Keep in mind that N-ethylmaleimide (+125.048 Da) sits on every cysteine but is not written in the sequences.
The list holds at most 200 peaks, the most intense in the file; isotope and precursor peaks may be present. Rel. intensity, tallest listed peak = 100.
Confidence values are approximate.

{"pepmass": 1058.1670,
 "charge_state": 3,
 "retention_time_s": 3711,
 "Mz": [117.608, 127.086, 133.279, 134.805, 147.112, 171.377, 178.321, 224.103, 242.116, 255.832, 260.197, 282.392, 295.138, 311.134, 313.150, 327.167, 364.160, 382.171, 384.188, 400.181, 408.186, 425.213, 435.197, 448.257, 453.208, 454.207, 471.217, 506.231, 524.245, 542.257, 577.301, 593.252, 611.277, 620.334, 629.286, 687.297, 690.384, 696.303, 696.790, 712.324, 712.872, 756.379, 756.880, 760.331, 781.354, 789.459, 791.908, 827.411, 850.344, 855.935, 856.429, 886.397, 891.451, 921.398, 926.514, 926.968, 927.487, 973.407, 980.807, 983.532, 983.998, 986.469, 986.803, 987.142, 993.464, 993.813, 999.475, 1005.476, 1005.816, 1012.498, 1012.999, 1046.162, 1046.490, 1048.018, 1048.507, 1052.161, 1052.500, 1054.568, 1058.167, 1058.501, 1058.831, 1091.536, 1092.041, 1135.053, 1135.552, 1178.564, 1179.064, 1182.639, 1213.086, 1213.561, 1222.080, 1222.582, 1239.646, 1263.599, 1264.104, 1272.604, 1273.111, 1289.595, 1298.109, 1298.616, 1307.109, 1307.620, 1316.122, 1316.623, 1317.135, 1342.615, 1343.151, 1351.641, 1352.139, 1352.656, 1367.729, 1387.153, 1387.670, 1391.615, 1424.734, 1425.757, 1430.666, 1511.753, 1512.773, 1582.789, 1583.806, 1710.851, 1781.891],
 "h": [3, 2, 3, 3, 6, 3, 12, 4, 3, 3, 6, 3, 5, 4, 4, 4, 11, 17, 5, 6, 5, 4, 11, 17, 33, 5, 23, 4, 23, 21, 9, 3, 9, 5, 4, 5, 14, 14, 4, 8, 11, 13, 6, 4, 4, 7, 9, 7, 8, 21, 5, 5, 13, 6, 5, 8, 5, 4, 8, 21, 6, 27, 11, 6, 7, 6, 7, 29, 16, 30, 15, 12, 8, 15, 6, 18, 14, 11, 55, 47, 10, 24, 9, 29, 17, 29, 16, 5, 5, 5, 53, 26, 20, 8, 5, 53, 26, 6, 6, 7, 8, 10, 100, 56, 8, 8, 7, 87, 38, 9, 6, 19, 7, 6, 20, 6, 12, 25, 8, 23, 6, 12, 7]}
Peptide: ASGPSAASTSSSSAGNAAGAASGGAGQAGHVLEGMLK
Reliability: 99%
Modifications: none | Monoisotopic mass: 3171.4851 Da | Mass error: -1.9 ppm | Share of listed intensity explained: 85% | Bond coverage: 32 of 36 | Protein: COP9 signalosome complex subunit 3 (FGENESH: predicted gene_10.260, A0A0K3CLH6) | Residues: 48-84 | Precursor neutral mass: 3171.479 Da
What each peak is:
  147.112 y1
  260.197 y2
  295.138 b4-H2O
  313.150 b4
  327.167 int. PSAA
  382.171 b5-H2O
  400.181 b5
  448.257 y4
  453.208 b6-H2O
  454.207 b6-H2O M+1
  471.217 b6
  524.245 b7-H2O
  542.257 b7
  577.301 y5
  611.277 b8-H2O
  620.334 y12²⁺
  629.286 b8
  690.384 y6
  712.324 b9-H2O
  712.872 y15²⁺
  756.379 y16²⁺
  756.880 y16²⁺ M+1
  789.459 y7
  791.908 y17²⁺
  827.411 y18²⁺
  855.935 y19²⁺
  856.429 y19²⁺ M+1
  886.397 b11-H2O
  891.451 y20²⁺
  926.514 y8
  926.968 y21²⁺
  973.407 b12-H2O
  983.532 y9
  983.998 y22²⁺
  986.469 y34³⁺
  986.803 y34³⁺ M+1
  987.142 y34³⁺ M+2
  1005.476 y35³⁺
  1005.816 y35³⁺ M+1
  1012.498 y23²⁺
  1012.999 y23²⁺ M+1
  1048.018 y24²⁺
  1052.161 precursor-H2O³⁺
  1052.500 precursor-H2O³⁺ M+1
  1054.568 y10
  1058.167 precursor³⁺
  1058.501 precursor³⁺ M+1
  1058.831 precursor³⁺ M+2
  1091.536 y25²⁺
  1092.041 y25²⁺ M+1
  1135.053 y26²⁺
  1135.552 y26²⁺ M+1
  1178.564 y27²⁺
  1179.064 y27²⁺ M+1
  1182.639 y11
  1213.086 y28-H2O²⁺
  1213.561 y28-NH3²⁺
  1222.080 y28²⁺
  1222.582 y28²⁺ M+1
  1239.646 y12
  1263.599 y29-H2O²⁺
  1264.104 y29-H2O²⁺ M+1
  1272.604 y29²⁺
  1273.111 y29²⁺ M+1
  1289.595 b32-H2O²⁺
  1307.109 y30-H2O²⁺
  1307.620 y30-H2O²⁺ M+1
  1316.122 y30²⁺
  1316.623 y30²⁺ M+1
  1317.135 y30²⁺ M+2
  1351.641 y31²⁺
  1352.139 y31²⁺ M+1
  1387.153 y32²⁺
  1391.615 b17
  1424.734 y15
  1430.666 y33²⁺
  1511.753 y16
  1582.789 y17
  1583.806 y17 M+1
  1710.851 y19
  1781.891 y20

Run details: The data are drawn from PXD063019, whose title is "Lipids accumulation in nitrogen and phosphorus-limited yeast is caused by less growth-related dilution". Organisms in this study: Yarrowia lipolytica and Rhodotorula toruloides. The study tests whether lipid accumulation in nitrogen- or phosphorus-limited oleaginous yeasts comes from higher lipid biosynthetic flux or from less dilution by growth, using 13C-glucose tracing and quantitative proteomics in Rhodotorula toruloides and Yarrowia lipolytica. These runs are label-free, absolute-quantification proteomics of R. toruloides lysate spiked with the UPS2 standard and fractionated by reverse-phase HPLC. Conditions of this sample: strain: IFO0880; material: cells; method: label-free data-dependent acquisition, Orbitrap Fusion Lumos. Proteolysis: trypsin. Fragmentation: HCD.